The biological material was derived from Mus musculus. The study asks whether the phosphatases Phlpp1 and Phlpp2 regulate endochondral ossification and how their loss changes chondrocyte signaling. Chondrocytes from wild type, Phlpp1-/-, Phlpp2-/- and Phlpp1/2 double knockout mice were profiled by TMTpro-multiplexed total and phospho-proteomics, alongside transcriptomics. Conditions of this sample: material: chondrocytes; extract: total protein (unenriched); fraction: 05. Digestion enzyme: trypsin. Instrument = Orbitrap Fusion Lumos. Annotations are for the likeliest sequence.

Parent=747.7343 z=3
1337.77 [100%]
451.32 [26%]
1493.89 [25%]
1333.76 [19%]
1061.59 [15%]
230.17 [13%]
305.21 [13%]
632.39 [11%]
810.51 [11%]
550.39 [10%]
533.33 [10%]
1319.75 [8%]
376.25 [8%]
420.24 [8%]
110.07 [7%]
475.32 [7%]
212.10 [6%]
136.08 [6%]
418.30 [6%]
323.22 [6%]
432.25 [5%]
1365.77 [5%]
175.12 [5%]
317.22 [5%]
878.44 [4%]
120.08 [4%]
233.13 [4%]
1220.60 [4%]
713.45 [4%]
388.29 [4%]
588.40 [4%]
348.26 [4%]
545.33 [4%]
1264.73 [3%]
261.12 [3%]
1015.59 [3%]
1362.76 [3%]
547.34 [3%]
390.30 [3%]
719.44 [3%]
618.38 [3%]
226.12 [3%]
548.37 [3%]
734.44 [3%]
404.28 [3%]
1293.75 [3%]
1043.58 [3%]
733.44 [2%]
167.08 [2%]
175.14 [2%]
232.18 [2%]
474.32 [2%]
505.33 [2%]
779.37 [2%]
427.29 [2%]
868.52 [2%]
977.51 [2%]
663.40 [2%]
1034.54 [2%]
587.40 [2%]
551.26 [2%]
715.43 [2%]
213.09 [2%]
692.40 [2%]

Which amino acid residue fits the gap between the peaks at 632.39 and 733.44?
With a residue mass of 101.05, threonine (T) matches the gap of 101.05.

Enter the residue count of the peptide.
15 residues long.

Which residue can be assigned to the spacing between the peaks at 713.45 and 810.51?
The interval measures 97.06 and matches proline (P), residue mass 97.05.

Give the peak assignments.
451.32 [y(1)]; 305.21 [intact tag]; 632.39 [b(3)]; 810.51 [y(4)]; 550.39 [y(2)]; 533.33 [b(2)]; 420.24 [b(1)]; 136.08 [imm(Y)]; 1220.60 [b(9)]; 713.45 [y(3)]; 733.44 [b(4)]; 505.33 [a(2)]; 977.51 [b(6)]; 1034.54 [b(7)]; 715.43 [b(4)-H2O]

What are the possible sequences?
- (+304.21)-DLVTEDGADPNPYVK(+304.21): 99%

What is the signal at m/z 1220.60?
m/z 1220.60, ion b(9), the first 9 residues (DLVTEDGAD), charge 1+.